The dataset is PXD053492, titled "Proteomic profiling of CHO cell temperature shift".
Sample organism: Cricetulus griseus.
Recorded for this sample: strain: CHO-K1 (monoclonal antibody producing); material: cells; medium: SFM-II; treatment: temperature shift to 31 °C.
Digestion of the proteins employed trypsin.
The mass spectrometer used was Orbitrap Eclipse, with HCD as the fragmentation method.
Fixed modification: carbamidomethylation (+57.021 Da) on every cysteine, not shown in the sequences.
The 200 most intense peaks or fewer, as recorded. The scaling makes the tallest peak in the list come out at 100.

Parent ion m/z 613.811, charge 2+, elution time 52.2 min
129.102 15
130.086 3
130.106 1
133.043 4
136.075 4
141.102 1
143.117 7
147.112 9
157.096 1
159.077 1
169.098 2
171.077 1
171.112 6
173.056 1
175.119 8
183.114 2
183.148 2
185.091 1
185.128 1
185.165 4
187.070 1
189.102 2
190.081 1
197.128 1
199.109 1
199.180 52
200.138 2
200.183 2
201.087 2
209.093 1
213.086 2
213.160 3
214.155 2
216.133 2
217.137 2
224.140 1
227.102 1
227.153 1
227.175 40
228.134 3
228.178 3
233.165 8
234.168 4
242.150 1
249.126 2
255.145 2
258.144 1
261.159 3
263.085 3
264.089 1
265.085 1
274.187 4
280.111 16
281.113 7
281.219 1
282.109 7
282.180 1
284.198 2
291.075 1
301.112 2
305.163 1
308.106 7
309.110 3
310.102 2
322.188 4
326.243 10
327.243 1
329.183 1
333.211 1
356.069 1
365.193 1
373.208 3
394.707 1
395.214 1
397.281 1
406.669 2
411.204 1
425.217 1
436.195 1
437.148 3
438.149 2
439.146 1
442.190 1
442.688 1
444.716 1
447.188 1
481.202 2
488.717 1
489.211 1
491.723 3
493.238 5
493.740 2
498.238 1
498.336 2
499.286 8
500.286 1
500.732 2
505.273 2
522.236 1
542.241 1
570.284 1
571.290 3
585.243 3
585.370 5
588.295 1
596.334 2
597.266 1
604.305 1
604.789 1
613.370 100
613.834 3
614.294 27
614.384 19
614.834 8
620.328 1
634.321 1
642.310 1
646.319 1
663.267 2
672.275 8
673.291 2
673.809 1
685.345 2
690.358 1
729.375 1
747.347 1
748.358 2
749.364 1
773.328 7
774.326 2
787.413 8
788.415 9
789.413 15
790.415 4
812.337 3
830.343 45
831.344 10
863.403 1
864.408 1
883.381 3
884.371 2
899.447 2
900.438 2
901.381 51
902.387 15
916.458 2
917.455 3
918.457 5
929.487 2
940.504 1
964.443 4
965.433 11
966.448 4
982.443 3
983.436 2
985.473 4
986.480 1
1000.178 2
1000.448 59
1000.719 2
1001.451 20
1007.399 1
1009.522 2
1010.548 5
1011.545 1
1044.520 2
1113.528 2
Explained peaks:
imm C(cam) 133.04
imm Y 136.08
int. VA-CO 143.12
int. GT 159.08
int. VA 171.11
y1 175.12
int. IV-CO 185.17
a2 199.18
a2 M+1 200.18
int. IV 213.16
b2 227.18
int. VAG 228.13
b2 M+1 228.18
int. IVA 284.20
b3 326.24
int. VAGT 329.18
b4 397.28
y7-H2O²⁺ 406.67
y3 425.22
y8-H2O²⁺ 442.19
y9-H2O²⁺ 491.72
y9²⁺ 500.73
y4 585.24
y5 672.28
y6 773.33
y6 M+1 774.33
y7-H2O 812.34
y7 830.34
y7 M+1 831.34
y8 901.38
y8 M+1 902.39
y9-H2O 982.44
y9 1000.45
y9 M+1 1001.45
y10 1113.53
Candidates:
1) LIVAGTSCYSR (0.99)
Modified residues: only the fixed ones
Theoretical neutral mass: 1225.6125 Da
Explained intensity: 45%
Bonds covered: 9 of 10
Measured neutral mass: 1225.607 Da